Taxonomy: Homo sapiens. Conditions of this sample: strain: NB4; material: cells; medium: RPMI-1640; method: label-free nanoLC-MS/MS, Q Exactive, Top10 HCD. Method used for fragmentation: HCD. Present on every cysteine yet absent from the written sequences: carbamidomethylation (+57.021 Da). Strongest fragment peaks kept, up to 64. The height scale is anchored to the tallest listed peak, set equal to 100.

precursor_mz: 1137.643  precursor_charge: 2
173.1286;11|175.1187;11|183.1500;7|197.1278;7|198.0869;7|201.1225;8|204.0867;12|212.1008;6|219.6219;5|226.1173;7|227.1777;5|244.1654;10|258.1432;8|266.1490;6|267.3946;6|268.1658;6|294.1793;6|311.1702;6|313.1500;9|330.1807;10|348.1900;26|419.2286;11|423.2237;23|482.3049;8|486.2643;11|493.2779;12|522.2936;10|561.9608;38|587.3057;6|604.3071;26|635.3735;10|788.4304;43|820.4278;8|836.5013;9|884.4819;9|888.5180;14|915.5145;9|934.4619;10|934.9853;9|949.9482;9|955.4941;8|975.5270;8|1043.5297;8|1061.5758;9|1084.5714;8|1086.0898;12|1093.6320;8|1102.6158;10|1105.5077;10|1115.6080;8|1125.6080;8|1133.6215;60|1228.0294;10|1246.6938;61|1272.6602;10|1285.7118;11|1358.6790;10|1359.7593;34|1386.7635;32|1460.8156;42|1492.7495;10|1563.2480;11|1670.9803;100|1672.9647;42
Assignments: 173.1286 a(2); 197.1278 internal PV; 201.1225 b(2); 226.1173 internal QP; 258.1432 y(2)-H2O; 330.1807 b(3)-H2O; 348.1900 b(3); 419.2286 b(4); 423.2237 y(3); 522.2936 y(4); 604.3071 b(6); 635.3735 y(5); 888.5180 y(8); 1115.6080 y(11)-H2O; 1133.6215 y(11); 1246.6938 y(12); 1285.7118 b(13); 1386.7635 b(14); 1460.8156 y(14); 1670.9803 y(16)
Peptide candidates: {"SLFAGQPLTILGSTGPVLVFEK": "99%"}
Monoisotopic mass: 2273.2671 Da
Share of listed intensity explained: 49%
Bond coverage: 12 of 21
Source protein: Sodium bicarbonate cotransporter 3 (SLC4A7, Q9Y6M7)
Measured neutral mass: 2273.271 Da
Order not shown by the fragments: S1-L2, G5-Q6, P7-L8, T9-I10, G12-S13, G15-V17, F20-K22